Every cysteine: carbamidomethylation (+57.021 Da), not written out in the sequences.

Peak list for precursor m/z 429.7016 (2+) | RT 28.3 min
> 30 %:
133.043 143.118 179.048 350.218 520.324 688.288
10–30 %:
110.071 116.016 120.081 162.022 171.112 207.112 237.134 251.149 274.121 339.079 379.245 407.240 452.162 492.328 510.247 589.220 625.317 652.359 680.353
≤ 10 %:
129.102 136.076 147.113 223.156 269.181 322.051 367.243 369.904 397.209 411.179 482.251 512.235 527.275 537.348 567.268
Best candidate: GLVHLCC
Conf.: near certain, 99%
Molecular formula: C35H59N11O10S2
Theoretical neutral mass: 857.3888 Da
Explained intensity: 77%
Backbone bonds with an ion: 5 of 6
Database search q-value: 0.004
Precursor neutral mass: 857.389 Da
Termini: one end was not made by the enzyme
Matched peaks:
  143.118 a2
  179.048 y1
  688.288 y5
  350.218 LVH internal
  520.324 b5
  133.043 imm C(cam)
  237.134 VH internal
  407.240 b4
  339.079 y2
  110.071 imm H
  680.353 b6
  171.112 b2
  251.149 HL internal
  492.328 a5
  589.220 y4
  274.121 LC internal
  452.162 y3
  510.247 VHLC internal
  652.359 a6
  379.245 a4
  223.156 HL-28 internal
  411.179 HLC internal

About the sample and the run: Recorded for this sample: run type: standard; material: synthetic tryptic peptide pool. Acquisition details: instrument Orbitrap Fusion ETD, fragmentation HCD. Sample: chemically synthesised peptides.